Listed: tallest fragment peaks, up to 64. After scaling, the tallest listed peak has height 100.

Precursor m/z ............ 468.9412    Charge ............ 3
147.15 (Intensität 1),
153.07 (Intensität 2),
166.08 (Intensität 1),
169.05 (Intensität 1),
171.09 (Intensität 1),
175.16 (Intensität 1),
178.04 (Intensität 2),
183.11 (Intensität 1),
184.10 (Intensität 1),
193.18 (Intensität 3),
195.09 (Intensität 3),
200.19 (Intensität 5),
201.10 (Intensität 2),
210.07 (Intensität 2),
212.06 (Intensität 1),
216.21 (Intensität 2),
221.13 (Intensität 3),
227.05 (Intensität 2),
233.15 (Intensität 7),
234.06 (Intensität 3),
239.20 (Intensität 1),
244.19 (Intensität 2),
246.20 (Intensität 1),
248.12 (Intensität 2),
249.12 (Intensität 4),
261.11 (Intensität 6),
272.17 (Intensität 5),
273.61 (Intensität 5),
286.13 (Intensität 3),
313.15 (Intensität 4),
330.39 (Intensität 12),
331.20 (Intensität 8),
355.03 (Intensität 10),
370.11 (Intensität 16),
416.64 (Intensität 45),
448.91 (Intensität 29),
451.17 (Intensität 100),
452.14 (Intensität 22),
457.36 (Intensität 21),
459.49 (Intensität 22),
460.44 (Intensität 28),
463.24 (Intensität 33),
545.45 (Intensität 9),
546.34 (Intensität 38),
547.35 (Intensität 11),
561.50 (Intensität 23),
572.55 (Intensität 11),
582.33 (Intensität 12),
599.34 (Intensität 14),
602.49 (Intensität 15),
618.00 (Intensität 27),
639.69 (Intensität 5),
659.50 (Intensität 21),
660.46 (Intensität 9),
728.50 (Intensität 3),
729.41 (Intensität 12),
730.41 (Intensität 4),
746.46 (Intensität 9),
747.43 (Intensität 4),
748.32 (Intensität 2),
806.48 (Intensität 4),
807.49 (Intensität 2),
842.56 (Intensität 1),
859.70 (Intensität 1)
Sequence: (+42.01)-KLSDIFLSKPSK (confidence 90%)
PTMs: acetylation on the N-terminus | Molecular formula: C65H109N15O19 | Calculated mass: 1403.8024 Da | Precursor mass error: -0.5 ppm | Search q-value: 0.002 | Protein: Transcription regulatory protein SNF2 (SNF2, P22082) | Position in protein: 1571-1582
Assignments: y3 = 331.20 | y5 = 546.34 | y6 = 659.50 | y6++ = 330.39 | y7 = 806.48 | y8++ = 460.44 | y10++ = 561.50 | y11++ = 618.00 | b5 = 599.34 | b6 = 746.46 | y2-H2O = 216.21 | y3-H2O = 313.15 | b5-NH3 = 582.33 | b6-H2O = 728.50 | b6-NH3 = 729.41 | p-H2O+++ = 463.24 | y5 13C = 547.35 | y6 13C = 660.46 | b6-NH3 13C = 730.41 | b6 13C = 747.43 | y7 13C = 807.49

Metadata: Source organism: Saccharomyces cerevisiae. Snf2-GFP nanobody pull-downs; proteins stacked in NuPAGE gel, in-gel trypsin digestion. Recorded for this sample: material: Snf2-GFP affinity purification; extract: GFP nanobody pull-down, in-gel trypsin digest. The digestion used trypsin. MS used: Orbitrap Fusion. Fragment masses are of low resolution, good to about 0.5 m/z.